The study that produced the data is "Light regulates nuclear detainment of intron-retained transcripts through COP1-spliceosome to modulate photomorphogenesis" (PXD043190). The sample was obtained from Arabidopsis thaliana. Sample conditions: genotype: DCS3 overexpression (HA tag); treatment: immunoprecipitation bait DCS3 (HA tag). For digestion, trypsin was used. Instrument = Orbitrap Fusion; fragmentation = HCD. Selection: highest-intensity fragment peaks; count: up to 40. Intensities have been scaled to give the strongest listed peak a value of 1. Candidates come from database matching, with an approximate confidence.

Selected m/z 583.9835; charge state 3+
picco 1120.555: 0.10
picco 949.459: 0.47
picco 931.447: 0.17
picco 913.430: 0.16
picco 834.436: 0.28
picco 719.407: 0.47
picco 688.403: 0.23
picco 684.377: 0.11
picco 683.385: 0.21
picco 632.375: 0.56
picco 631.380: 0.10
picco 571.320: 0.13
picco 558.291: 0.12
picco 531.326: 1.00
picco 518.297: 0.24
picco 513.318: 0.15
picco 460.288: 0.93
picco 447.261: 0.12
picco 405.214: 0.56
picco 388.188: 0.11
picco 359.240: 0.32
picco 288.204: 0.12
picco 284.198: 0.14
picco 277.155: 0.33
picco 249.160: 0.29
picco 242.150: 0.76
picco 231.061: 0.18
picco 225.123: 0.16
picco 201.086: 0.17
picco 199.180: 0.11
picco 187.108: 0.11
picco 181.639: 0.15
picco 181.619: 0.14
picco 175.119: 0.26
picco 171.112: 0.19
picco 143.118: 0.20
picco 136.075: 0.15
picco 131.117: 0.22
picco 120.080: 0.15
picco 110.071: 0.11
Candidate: LQYLLGIDDSTATALR, probability 0.99
PTMs: none
Molecular formula: C77H128N20O26
Monoisotopic mass: 1748.9309 Da
Mass error: -1.3 ppm
Share of listed intensity explained: 81%
Bonds covered: 14 of 15
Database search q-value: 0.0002
Measured neutral mass: 1748.929 Da
Fragment assignments: imm(Y) 136.075, int(LG-CO) 143.118, int(LG) 171.112, y1 175.119, b2-NH3 225.123, int(DD) 231.061, b2 242.150, int(YL-CO) 249.160, int(YL) 277.155, int(LLG) 284.198, y2 288.204, y3 359.240, b3-NH3 388.188, b3 405.214, int(YLLG) 447.261, y4 460.288, y5-H2O 513.318, b4 518.297, y5 531.326, b5 631.380, y6 632.375, b6 688.403, y7 719.407, y8 834.436, y9-H2O 931.447, y9 949.459